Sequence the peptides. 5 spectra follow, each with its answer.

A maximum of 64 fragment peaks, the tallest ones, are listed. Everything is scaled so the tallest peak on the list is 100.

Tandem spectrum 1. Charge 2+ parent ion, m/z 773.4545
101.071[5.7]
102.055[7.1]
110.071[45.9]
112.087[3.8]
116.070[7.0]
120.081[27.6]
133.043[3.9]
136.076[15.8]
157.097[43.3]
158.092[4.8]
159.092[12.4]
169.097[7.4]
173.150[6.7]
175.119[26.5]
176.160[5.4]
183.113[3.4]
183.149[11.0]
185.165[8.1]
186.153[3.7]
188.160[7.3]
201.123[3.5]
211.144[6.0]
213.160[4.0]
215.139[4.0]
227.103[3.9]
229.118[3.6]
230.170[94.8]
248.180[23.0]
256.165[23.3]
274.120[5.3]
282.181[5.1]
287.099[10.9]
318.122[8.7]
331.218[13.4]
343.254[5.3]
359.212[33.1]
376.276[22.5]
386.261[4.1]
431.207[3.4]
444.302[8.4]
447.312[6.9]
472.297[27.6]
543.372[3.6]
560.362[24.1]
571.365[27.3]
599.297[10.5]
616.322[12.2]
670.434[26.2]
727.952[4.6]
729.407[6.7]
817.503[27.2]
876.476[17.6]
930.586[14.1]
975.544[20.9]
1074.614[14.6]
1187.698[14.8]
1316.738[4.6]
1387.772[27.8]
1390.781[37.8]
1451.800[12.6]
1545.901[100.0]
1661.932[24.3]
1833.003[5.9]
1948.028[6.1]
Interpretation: (tmt)-ELVVFLPALC(cam)R (99%)
Fragment matches: precursor = 1545.901, intact tag = 230.170, b1 = 359.212, b2 = 472.297, immonium F = 120.081, b3 = 571.365, b5 = 817.503, y1 = 175.119, b4 = 670.434, y8 = 975.544, y7 = 876.476, y10 = 1187.698, y9 = 1074.614, b6 = 930.586, a1 = 331.218, y5 = 616.322, y5-NH3 = 599.297, y2-NH3 = 318.122, a2 = 444.302, immonium E = 102.055, y6 = 729.407, int(LPA) = 282.181, y1-NH3 = 158.092, immonium C(cam) = 133.043, immonium R-NH3 = 112.087, a3 = 543.372, y3-NH3 = 431.207

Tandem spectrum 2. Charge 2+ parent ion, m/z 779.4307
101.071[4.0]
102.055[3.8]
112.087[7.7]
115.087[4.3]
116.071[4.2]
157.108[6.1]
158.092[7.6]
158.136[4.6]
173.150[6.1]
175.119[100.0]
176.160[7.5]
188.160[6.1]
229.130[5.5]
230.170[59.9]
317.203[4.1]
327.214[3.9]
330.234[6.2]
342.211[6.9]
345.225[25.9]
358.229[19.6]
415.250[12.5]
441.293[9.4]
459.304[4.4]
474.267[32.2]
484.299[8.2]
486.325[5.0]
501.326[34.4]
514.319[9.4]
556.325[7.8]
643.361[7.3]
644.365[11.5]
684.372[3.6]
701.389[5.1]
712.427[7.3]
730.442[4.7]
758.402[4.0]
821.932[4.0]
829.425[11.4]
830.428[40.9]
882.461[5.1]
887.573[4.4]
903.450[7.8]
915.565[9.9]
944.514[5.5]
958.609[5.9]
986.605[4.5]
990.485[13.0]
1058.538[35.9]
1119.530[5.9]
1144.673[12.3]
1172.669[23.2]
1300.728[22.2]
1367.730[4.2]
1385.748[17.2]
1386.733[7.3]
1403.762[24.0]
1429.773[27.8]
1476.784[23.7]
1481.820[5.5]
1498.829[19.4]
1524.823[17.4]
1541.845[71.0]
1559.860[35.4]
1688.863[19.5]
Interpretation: (tmt)-QGVEADIN(deam)GLRR (90%)
Fragment matches: y1 = 175.119, intact tag = 230.170, y4 = 501.326, b1 = 358.229, b2 = 415.250, b6 = 829.425, b3 = 514.319, y4-NH3 = 484.299, immonium R-NH3 = 112.087, y1-NH3 = 158.092, b4 = 643.361, a1 = 330.234, y1-H2O = 157.108, a3 = 486.325, immonium Q = 101.071, int(GLR) = 327.214, immonium E = 102.055

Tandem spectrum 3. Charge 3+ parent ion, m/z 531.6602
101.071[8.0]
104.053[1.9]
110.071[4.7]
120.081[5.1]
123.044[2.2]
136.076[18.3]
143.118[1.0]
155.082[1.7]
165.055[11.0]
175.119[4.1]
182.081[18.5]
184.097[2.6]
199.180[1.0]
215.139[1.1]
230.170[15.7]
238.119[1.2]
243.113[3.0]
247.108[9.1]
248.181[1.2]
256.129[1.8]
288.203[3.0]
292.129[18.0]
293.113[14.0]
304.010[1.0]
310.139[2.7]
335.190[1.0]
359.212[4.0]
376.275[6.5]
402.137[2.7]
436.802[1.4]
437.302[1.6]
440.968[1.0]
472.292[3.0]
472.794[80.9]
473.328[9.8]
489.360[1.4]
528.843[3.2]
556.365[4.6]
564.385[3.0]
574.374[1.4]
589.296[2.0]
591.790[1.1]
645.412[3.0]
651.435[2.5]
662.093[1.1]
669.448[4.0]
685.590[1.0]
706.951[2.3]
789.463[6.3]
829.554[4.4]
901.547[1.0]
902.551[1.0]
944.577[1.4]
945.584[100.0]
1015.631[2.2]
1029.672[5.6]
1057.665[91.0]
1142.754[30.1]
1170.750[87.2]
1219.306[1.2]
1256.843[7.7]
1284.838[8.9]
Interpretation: (tmt)-EIK(tmt)DILIQY (99%)
Fragment matches: b5 = 1057.665, b6 = 1170.750, b4++ = 472.794, a6 = 1142.754, y1 = 182.081, immonium Y = 136.076, y2-H2O = 292.129, intact tag = 230.170, y2-NH3 = 293.113, immonium Q = 101.071, a5 = 1029.672, b3 = 829.554, b1 = 359.212, b2 = 472.292, y2 = 310.139, b4 = 944.577

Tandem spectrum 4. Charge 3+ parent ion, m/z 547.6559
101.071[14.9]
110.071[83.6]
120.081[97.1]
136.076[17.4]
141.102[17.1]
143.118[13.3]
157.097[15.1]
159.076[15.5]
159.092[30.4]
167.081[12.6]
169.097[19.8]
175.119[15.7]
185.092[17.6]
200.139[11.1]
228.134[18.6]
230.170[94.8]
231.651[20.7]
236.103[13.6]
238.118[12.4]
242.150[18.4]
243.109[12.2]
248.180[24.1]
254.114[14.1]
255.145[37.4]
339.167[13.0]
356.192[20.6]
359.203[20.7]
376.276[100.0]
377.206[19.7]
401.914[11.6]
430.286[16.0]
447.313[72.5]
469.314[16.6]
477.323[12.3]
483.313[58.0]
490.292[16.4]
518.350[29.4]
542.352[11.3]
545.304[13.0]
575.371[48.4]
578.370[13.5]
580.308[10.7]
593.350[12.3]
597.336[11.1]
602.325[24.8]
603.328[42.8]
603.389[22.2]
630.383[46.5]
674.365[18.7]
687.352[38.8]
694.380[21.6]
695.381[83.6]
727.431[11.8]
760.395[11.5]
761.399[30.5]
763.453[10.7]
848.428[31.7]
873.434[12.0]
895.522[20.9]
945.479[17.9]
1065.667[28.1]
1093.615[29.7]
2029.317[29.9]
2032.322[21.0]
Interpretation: GALQNIIPASTGAAK(tmt) (98%)
Fragment matches: y1 = 376.276, intact tag = 230.170, y2 = 447.313, y4 = 575.371, y3 = 518.350, b3 = 242.150, y2-NH3 = 430.286, a2 = 101.071, b6 = 597.336, b6-NH3 = 580.308, y6 = 763.453

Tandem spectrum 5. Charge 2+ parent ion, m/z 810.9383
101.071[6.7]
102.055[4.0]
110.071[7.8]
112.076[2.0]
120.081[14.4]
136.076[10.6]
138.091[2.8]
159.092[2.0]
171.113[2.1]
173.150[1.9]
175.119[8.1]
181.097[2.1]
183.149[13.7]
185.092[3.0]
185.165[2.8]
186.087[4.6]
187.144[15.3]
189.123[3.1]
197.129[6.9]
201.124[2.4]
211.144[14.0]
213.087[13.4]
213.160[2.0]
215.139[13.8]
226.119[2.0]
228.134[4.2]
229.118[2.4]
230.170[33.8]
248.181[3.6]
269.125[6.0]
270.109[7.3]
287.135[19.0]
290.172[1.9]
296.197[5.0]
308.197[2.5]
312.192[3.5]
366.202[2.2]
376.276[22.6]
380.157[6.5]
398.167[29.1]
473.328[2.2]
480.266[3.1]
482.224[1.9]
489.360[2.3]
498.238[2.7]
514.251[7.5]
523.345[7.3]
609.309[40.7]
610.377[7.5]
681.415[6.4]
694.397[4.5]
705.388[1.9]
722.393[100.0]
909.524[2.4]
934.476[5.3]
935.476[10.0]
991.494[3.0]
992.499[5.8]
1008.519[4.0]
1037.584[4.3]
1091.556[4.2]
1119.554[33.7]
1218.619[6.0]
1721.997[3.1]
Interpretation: (tmt)-SYELPDGQVITIG (99%)
Fragment matches: b4 = 722.393, b3 = 609.309, intact tag = 230.170, b8 = 1119.554, int(PDGQ) = 398.167, immonium Y = 136.076, int(PDG) = 270.109, immonium Q = 101.071, b9 = 1218.619, b6 = 934.476, a4 = 694.397, a8 = 1091.556, immonium E = 102.055, b2 = 480.266, y2 = 189.123, b7 = 991.494, y2-H2O = 171.113, y3 = 290.172

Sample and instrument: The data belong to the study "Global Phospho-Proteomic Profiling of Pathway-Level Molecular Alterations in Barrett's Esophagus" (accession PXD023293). The biological source of the sample is Homo sapiens. Digestion was done with trypsin. Spectrometer: Q Exactive HF-X. Charge deconvolution was applied to those fragments whose charge was readable.